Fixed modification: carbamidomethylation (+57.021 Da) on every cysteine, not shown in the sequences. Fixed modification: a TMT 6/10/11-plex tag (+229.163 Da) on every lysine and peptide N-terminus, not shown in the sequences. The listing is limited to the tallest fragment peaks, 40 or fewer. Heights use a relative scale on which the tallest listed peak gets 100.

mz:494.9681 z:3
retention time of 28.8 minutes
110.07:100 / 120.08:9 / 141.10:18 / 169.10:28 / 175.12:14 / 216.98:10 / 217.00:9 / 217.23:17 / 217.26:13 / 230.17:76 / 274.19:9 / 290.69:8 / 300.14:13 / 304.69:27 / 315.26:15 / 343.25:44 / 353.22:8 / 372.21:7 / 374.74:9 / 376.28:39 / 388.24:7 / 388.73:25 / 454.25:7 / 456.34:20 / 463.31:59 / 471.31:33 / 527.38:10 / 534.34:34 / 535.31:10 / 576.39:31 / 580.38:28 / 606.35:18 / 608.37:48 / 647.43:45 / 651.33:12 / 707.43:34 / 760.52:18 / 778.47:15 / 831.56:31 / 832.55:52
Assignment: ALGHPAMLSK (fairly high, 95%)
Modifications: only the fixed ones; Molecular formula: C61[13C]8H117N15[15N]2O16S; Calculated monoisotopic mass: 1481.8794 Da; Explained intensity: 58%; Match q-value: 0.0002; Species: Rattus norvegicus; Precursor neutral mass: 1481.882 Da
What each peak is: {"110.07": "immonium H", "230.17": "whole tag", "463.31": "y(2)", "608.37": "b(4)", "376.28": "y(1)", "707.43": "y(4)", "471.31": "b(3)", "576.39": "y(3)", "169.10": "PA internal", "580.38": "a(4)", "304.69": "b(4)(2+)", "388.73": "b(6)(2+)", "141.10": "PA-CO internal", "778.47": "y(5)", "300.14": "PAM internal", "353.22": "b(5)(2+)", "454.25": "b(7)(2+)"}

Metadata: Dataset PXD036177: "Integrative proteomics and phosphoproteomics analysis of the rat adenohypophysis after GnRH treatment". The origin of the sample is Rattus norvegicus. Conditions of this sample: material: adenohypophysis; multiplexed conditions: negative control and GnRH (gonadorelin) treated. The digest was prepared with trypsin. Acquisition details: instrument Q Exactive HF, fragmentation HCD.